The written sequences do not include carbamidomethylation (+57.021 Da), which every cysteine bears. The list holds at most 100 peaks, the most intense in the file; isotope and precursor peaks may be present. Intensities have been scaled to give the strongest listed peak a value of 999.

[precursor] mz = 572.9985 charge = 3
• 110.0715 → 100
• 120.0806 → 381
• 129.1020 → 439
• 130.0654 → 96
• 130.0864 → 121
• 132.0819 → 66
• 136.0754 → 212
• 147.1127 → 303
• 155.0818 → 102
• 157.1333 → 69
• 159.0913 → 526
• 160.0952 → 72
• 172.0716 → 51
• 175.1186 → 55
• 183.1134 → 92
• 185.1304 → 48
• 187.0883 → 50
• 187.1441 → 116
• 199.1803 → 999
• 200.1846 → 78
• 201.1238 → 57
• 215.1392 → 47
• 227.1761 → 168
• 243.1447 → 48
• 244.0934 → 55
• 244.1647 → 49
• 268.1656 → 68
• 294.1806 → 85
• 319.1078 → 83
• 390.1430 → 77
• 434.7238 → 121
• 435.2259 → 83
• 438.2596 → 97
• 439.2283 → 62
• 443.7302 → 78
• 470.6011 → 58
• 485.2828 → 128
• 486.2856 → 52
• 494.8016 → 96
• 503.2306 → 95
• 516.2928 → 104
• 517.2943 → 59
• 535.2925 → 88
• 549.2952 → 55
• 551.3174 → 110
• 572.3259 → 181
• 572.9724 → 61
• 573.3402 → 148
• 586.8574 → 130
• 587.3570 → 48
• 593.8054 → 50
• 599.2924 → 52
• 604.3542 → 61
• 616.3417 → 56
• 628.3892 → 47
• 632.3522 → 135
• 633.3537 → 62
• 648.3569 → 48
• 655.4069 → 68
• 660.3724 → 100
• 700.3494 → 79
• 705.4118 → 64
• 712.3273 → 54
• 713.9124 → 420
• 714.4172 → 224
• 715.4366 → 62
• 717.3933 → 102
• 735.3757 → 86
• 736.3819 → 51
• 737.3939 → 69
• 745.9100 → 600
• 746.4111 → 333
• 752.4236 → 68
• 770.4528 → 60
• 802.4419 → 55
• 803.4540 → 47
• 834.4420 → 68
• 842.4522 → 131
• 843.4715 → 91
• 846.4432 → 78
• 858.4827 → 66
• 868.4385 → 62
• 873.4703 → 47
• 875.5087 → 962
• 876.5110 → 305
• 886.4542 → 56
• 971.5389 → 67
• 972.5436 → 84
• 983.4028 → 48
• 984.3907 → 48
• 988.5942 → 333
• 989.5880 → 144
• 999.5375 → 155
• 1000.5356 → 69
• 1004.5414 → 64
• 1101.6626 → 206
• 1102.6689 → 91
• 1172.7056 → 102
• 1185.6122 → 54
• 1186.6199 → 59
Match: LIGNM[Oxidation]ALLPLRSQFK (prob. 0.65); or LIGNM[Oxidation]ALLPIRSQFK (prob. 0.30)
Mass alone cannot separate the I and L versions.
Precursor neutral mass: 1715.974 Da
Fragment assignments, taking the likeliest candidate:
m/z 120.0806: immonium F
m/z 129.1020: y1-H2O+
m/z 130.0864: y1-NH3+
m/z 147.1127: y1+
m/z 172.0716: internal-GN
m/z 199.1803: a2+
m/z 200.1846: a2+ isotope
m/z 227.1761: b2+
m/z 294.1806: y2+
m/z 319.1078: internal-GNM[Oxidation]
m/z 390.1430: internal-GNM[Oxidation]A
m/z 438.2596: y7++
m/z 485.2828: internal-LRSQ
m/z 486.2856: internal-LRSQ isotope
m/z 494.8016: y8++
m/z 586.8574: y10++
m/z 587.3570: y10++ isotope
m/z 599.2924: b6-NH3+
m/z 648.3569: y5-NH3+
m/z 660.3724: y11++
m/z 713.9124: y13-CH4SO++
m/z 714.4172: y13-CH4SO++ isotope
m/z 717.3933: y12++
m/z 737.3939: y13-NH3++
m/z 745.9100: y13++
m/z 746.4111: y13++ isotope
m/z 770.4528: y14-CH4SO++
m/z 802.4419: y14++
m/z 858.4827: y7-NH3+
m/z 875.5087: y7+
m/z 876.5110: y7+ isotope
m/z 988.5942: y8+
m/z 1101.6626: y9+
m/z 1102.6689: y9+ isotope
m/z 1172.7056: y10+

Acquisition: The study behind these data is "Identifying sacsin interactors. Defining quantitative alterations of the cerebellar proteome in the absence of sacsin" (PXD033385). Organisms in this study: Homo sapiens and Mus musculus. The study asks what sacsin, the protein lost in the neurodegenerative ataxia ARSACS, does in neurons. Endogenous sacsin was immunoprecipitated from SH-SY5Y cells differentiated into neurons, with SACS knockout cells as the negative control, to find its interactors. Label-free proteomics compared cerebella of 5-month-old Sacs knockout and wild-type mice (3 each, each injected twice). Experimental condition: strain: C57BL/6; material: cerebellum; genotype: wild type; extract: whole tissue lysate (8 M urea); method: Orbitrap Exploris 480. The digesting enzyme was trypsin. The data were collected using HCD fragmentation.